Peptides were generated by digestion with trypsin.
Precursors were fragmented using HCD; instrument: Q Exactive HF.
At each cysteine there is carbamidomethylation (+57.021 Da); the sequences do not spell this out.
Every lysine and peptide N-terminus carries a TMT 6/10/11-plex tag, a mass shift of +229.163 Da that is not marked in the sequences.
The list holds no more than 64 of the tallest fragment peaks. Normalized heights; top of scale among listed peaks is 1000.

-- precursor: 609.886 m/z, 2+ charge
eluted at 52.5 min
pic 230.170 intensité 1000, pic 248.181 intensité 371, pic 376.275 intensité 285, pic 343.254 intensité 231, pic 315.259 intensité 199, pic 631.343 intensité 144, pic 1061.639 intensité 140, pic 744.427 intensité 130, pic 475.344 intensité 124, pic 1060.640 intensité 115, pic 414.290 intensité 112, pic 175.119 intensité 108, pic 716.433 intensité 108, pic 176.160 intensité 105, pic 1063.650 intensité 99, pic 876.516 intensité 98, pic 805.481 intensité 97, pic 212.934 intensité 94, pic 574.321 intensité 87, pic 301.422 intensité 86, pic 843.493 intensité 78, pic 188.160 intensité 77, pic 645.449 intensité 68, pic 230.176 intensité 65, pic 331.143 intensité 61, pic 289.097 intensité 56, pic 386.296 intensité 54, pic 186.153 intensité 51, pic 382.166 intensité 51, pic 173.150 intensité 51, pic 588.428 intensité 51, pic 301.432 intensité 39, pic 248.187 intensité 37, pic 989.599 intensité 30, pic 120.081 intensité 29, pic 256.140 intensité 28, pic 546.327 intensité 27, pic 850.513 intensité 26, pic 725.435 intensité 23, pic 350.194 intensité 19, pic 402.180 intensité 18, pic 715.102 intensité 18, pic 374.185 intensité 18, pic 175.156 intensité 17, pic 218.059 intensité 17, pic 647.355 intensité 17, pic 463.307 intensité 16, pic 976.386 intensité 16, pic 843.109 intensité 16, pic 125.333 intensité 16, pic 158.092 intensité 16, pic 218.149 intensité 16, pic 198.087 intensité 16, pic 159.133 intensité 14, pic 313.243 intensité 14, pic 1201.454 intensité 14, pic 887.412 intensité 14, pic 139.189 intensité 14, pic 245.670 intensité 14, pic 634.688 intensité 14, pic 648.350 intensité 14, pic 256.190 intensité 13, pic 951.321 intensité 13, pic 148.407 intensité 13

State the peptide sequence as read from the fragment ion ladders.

For precursor m/z 609.886 and charge 2+: neutral mass 1217.757 Da.

y fragments, read from the C-terminus, starting with one water and one proton (19.018):
y1 376.275: +357.257 = K(+229.16)
y2 475.344: +99.069 = V
y3 588.428: +113.084 = L/I
y4 645.449: +57.021 = G
y5 805.481: +160.032 = C(+57.02)
y6 876.516: +71.035 = A
From the last y ion to the whole peptide (MH+): 342.25 = L/I with the terminal +229.16

Take a proton (1.007) as the start and read the b series from the N-terminus:
b1 343.254: +342.247 = L/I with the terminal +229.16
b2 414.290: +71.036 = A
b3 574.321: +160.031 = C(+57.02)
b4 631.343: +57.022 = G
b5 744.427: +113.084 = L/I
b6 843.493: +99.066 = V
From: last b ion; to: whole peptide (MH+ - H2O); difference: 357.26 = K(+229.16)

The peptide matched here is LACGLVK; its mass is calculated as 1217.757 Da. Caveat: nothing in these steps tells L from I.

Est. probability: 99%
Peak annotations: 230.17 (whole tag) | 289.10 (internal-ACG) | 315.26 (a1) | 331.14 (internal-CGL) | 343.25 (b1) | 376.28 (y1) | 386.30 (a2) | 402.18 (internal-ACGL) | 414.29 (b2) | 475.34 (y2) | 546.33 (a3) | 574.32 (b3) | 588.43 (y3) | 631.34 (b4) | 645.45 (y4) | 716.43 (a5) | 744.43 (b5) | 805.48 (y5) | 843.49 (b6) | 876.52 (y6)